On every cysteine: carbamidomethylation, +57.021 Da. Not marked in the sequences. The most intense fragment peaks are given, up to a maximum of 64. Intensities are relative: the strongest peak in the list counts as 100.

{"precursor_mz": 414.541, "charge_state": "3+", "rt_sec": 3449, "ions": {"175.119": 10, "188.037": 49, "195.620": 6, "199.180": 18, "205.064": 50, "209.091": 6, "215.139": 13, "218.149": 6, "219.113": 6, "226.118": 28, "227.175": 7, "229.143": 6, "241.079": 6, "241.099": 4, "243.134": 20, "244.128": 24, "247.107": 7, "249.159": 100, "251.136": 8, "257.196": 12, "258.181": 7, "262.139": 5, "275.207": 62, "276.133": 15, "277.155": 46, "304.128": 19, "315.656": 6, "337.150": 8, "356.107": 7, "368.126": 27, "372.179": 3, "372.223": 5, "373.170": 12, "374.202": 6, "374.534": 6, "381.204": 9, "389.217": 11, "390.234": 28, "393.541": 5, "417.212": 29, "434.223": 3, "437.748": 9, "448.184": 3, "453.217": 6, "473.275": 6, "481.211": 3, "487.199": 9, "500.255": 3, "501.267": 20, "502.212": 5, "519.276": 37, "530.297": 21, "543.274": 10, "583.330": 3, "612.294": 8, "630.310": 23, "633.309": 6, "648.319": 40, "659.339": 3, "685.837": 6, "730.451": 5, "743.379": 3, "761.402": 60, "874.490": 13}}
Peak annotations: 275.207 y2 +KK, 390.234 y3 +D, 195.620 y3(2+), 519.276 y4 +E, 648.319 y5 +E, 761.402 y6 +L, 381.204 y6(2+), 874.490 y7 +L, 437.748 y7(2+), 205.064 b2 +GM[Oxidation], 368.126 b3 +Y, 481.211 b4 +L, 257.196 y2-H2O, 258.181 y2-NH3, 372.223 y3-H2O, 501.267 y4-H2O, 251.136 y4-H2O(2+), 630.310 y5-H2O, 315.656 y5-H2O(2+), 304.128 b3-CH4SO, 417.212 b4-CH4SO, 530.297 b5-CH4SO, 659.339 b6-CH4SO, 453.217 a4, 199.180 internal LL-CO, 215.139 internal LE-CO, 227.175 internal LL, 243.134 internal LE, 244.128 internal DK, 249.159 internal YL-CO, 277.155 internal YL, 372.179 internal LEE, 373.170 internal EDK, 487.199 internal LEED, 502.212 internal EEDK
Interpretation: GM[Oxidation]YLLEEDKK
Assignment confidence: 0.99
Chemical formula: C54H88N12O19S
Theoretical neutral mass: 1240.6009 Da
Matched intensity: 76%
Backbone bonds with an ion: 7 of 9
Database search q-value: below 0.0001
Source protein: Pyruvate dehydrogenase E1 component (aceE, Q59637)
Species: Pseudomonas aeruginosa
Measured neutral mass: 1240.601 Da
Order not shown by the fragments: G1-M2

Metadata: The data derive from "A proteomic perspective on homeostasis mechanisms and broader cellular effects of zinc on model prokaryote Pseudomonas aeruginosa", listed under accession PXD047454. Source species: Pseudomonas aeruginosa PAO1. Recorded for this sample: material: cells; medium: M9 minimal medium; time: 16 h (mid-log phase). Protease: trypsin. Instrument used: Q Exactive.